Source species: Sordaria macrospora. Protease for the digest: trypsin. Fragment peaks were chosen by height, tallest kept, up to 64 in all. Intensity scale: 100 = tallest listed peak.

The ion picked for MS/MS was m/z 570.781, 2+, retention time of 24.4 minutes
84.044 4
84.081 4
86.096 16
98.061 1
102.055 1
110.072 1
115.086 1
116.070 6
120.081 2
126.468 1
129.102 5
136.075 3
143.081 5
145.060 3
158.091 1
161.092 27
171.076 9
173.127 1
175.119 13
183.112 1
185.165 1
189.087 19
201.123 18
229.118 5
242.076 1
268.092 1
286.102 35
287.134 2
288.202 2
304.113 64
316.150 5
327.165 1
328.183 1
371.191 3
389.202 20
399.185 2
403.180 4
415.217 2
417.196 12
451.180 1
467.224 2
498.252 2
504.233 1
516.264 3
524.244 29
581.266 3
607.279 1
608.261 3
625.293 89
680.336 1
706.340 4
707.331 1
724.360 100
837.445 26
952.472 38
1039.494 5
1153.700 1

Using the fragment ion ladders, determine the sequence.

Given a precursor m/z of 570.781 and a charge of 2+, the neutral mass equals 1139.547 Da.

y series | from C-terminus | start H2O + H+ (19.018):
y1 175.119: +156.101 = R
y3 467.224: +292.105 = possibly E + Y
y4 524.244: +57.020 = G
y5 625.293: +101.049 = T
y6 724.360: +99.067 = V
y7 837.445: +113.085 = L/I
y8 952.472: +115.027 = D
y9 1039.494: +87.022 = S
MH+ exceeds the last y ion by 101.06, corresponding to T

b series read N-terminus first; origin at a proton (1.007):
b2 189.087: +188.080 = possibly G + M, or S + T
b3 304.113: +115.026 = D
b4 417.196: +113.083 = L/I
b5 516.264: +99.068 = V

Reading, N- to C-terminus: TSDLVTG[gap 292.105]R (unresolved stretches are given as masses). L stands for leucine or isoleucine, which have the same mass.

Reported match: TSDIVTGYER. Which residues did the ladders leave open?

292.105: YE, 292.106 by calculation
Whole peptide: calculated 1139.546 Da, measured 1139.547.

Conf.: 99%
Explained peaks: 175.119 (y1 +R); 467.224 (y3 +YE); 524.244 (y4 +G); 625.293 (y5 +T); 724.360 (y6 +V); 837.445 (y7 +I); 952.472 (y8 +D); 1039.494 (y9 +S); 189.087 (b2 +TS); 304.113 (b3 +D); 417.196 (b4 +I); 516.264 (b5 +V); 158.091 (y1-NH3); 287.134 (y2-NH3); 607.279 (y5-H2O); 608.261 (y5-NH3); 707.331 (y6-NH3); 171.076 (b2-H2O); 286.102 (b3-H2O); 399.185 (b4-H2O); 498.252 (b5-H2O); 161.092 (a2); 389.202 (a4); 173.127 (VT-CO internal); 183.112 (VT-H2O internal); 201.123 (VT internal); 229.118 (DI internal); 316.150 (SDI internal); 328.183 (DIV internal); 415.217 (SDIV internal); 451.180 (TGYE internal); 84.044 (Imm-E-H2O); 86.096 (Imm-L/I); 102.055 (Imm-E); 136.075 (Imm-Y)